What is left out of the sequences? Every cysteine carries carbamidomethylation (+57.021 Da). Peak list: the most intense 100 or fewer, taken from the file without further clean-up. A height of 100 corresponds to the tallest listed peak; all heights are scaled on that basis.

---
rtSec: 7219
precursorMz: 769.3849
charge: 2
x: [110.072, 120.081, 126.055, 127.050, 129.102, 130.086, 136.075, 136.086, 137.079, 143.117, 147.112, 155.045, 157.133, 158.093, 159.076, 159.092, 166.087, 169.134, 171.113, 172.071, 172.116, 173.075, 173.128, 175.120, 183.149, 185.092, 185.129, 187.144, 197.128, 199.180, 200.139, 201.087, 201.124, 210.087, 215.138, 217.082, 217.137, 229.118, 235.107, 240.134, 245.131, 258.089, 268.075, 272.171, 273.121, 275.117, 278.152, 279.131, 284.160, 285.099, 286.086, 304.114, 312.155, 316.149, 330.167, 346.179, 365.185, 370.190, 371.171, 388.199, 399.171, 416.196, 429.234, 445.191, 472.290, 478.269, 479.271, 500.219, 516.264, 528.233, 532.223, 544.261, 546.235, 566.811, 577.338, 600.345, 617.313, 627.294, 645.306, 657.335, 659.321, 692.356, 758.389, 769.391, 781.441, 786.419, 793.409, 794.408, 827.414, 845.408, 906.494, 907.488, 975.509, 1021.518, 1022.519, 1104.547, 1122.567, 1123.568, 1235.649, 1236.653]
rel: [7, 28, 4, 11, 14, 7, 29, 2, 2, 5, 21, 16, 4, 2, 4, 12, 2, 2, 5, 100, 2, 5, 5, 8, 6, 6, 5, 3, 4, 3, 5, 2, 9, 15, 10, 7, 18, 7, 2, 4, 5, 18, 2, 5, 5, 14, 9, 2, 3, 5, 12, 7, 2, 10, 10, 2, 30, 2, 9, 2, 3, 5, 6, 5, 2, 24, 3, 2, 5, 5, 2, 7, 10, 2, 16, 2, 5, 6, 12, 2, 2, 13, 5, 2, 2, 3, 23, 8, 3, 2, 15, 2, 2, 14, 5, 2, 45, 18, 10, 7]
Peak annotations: 172.071 (b2); 1122.567 (y10); 365.185 (y3); 478.269 (y4); 793.409 (y7); 147.112 (y1); 1123.568 (y10 iso1); 217.137 (MI-CO internal); 155.045 (b2-NH3); 577.338 (y5); 906.494 (y8); 275.117 (a3); 129.102 (y1-H2O); 1021.518 (y9); 286.086 (b3-NH3); 330.167 (ITD internal); 1235.649 (y11); 316.149 (TDV internal); 215.138 (IT internal); 278.152 (y2); 201.124 (LS internal); 794.408 (y7 iso1); 130.086 (y1-NH3); 229.118 (DI internal); 1236.653 (y11 iso1); 217.082 (TD internal); 429.234 (ITDV internal); 445.191 (DITD internal); 1022.519 (y9 iso1); 285.099 (b3-H2O); 173.128 (LS-CO internal); 245.131 (MI internal); 416.196 (b4); 173.075 (b2 iso1); 197.128 (IT-H2O internal); 399.171 (b4-NH3); 479.271 (y4 iso1); 187.144 (IT-CO internal); 388.199 (y7-H2O²⁺); 346.179 (MIT internal); 312.155 (ITD-H2O internal); 500.219 (b5-NH3)
First choice: GNMITDITDVLSMK
Confidence: 99%
Modified residues: none
Formula: C64H112N16O23S2
Explained intensity: 62%
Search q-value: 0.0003

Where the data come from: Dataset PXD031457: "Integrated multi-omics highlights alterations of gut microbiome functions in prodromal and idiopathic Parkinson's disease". The peptides result from digestion with trypsin. The instrument used was Q Exactive HF.